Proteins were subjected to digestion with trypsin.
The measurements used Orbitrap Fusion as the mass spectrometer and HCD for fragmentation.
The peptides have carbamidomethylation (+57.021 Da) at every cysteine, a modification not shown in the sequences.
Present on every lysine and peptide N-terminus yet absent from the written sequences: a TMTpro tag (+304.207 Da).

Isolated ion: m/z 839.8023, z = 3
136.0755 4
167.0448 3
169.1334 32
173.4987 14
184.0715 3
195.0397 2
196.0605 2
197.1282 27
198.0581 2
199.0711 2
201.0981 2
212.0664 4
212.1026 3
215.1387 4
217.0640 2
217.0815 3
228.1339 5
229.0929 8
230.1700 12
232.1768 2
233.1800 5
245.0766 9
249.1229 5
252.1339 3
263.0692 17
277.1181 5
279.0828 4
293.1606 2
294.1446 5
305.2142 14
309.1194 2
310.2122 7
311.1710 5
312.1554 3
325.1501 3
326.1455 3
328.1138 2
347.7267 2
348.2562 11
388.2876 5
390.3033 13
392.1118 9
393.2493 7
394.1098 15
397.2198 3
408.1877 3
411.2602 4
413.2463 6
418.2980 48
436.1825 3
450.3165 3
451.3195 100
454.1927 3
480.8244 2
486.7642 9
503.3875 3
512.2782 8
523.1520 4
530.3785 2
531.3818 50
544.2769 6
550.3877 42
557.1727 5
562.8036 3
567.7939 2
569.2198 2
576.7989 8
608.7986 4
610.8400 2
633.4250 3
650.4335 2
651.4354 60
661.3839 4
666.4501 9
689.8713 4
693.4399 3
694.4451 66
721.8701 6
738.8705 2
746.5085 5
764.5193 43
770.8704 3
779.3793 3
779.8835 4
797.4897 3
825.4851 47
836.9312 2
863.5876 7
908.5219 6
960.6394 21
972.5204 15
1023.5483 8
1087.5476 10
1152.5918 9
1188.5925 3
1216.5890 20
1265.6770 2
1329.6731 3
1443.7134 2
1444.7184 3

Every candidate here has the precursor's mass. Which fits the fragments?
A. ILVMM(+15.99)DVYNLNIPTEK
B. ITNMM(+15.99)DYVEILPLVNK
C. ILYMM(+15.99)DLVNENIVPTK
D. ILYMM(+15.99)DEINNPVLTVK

Result: D, ILYMM(+15.99)DEINNPVLTVK.

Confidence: almost certain, 99%
Peak identities: 136.0755 -> Imm-Y; 169.1334 -> int PV-CO; 197.1282 -> int PV; 201.0981 -> int NN-CO; 212.1026 -> int NP; 215.1387 -> int LT; 217.0815 -> int DE-CO; 228.1339 -> int IN; 229.0929 -> int NN; 245.0766 -> int DE; 263.0692 -> int M(+15.99)D; 279.0828 -> int MM(+15.99); 305.2142 -> cleaved tag; 310.2122 -> int PVL; 311.1710 -> int NPV; 326.1455 -> int NNP; 390.3033 -> a1+; 392.1118 -> int M(+15.99)DE; 394.1098 -> int MM(+15.99)D; 411.2602 -> int PVLT; 418.2980 -> b1+; 451.3195 -> y1+; 480.8244 -> y6++; 503.3875 -> a2+; 523.1520 -> int MM(+15.99)DE; 531.3818 -> b2+; 550.3877 -> y2+; 557.1727 -> int YMM(+15.99)D; 633.4250 -> y3-H2O+; 651.4354 -> y3+; 666.4501 -> a3+; 694.4451 -> b3+; 746.5085 -> y4-H2O+; 764.5193 -> y4+; 797.4897 -> a4+; 825.4851 -> b4+; 863.5876 -> y5+; 908.5219 -> b5-CH4SO+; 960.6394 -> y6+; 972.5204 -> b5+; 1023.5483 -> b6-CH4SO+; 1087.5476 -> b6+; 1152.5918 -> b7-CH4SO+; 1188.5925 -> a7+; 1216.5890 -> b7+; 1265.6770 -> b8-CH4SO+; 1329.6731 -> b8+; 1443.7134 -> b9+; 1444.7184 -> b9+ isotope